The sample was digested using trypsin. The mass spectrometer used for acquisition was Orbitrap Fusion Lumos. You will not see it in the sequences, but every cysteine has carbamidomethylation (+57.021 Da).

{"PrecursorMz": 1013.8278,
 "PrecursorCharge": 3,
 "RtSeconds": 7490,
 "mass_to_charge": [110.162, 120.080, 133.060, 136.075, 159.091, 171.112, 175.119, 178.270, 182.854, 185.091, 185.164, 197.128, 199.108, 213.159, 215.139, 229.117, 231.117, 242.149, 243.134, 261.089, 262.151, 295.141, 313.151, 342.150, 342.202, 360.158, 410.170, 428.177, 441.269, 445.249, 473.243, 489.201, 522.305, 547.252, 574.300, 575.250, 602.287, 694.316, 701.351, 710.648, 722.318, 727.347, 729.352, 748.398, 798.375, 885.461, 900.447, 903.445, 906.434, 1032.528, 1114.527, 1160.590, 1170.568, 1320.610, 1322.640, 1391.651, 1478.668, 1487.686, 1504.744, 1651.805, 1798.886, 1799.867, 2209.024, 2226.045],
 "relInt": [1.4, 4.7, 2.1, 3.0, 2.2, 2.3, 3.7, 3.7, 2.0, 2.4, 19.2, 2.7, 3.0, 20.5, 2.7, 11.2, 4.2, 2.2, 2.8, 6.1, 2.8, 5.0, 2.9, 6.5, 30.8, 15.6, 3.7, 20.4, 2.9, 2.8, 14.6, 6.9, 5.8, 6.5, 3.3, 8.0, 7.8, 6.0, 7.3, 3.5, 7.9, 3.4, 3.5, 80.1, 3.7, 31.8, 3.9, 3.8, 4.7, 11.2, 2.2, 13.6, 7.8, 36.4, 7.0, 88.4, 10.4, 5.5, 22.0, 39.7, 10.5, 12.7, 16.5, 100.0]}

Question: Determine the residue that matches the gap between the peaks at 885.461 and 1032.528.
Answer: The interval measures 147.067 and matches phenylalanine (F), residue mass 147.068.

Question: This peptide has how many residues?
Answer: The peptide is 25 residues long.

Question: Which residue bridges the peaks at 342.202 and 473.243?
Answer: The separation is 131.041, consistent with methionine (M) at residue mass 131.040.

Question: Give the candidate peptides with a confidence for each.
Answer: LVEMVEIPTNDFFIACQFHPEFLSR
How sure: 0.98
Other candidates: -

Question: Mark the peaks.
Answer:
175.119 y1
262.151 y2
522.305 y4
748.398 y6
885.461 y7
1032.528 y8
1160.590 y9
1320.610 y10
1391.651 y11
1504.744 y12
1651.805 y13
1798.886 y14
2226.045 y18
213.159 b2
342.202 b3
473.243 b4
701.351 b6
2209.024 y18-NH3
185.164 a2
445.249 a4
171.112 internal-PT-CO
199.108 internal-PT
215.139 internal-EI-CO
229.117 internal-VE
231.117 internal-MV
243.134 internal-EI
261.089 internal-EM
295.141 internal-PTN-H2O
313.151 internal-PTN
342.150 internal-VEM-H2O
360.158 internal-VEM
410.170 internal-DFF
428.177 internal-PTND
489.201 internal-EMVE
575.250 internal-PTNDF
722.318 internal-PTNDFF
120.080 immonium F

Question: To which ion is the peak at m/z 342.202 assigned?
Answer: mz=342.202; ion=b3; description=the first 3 residues (LVE), charge 1+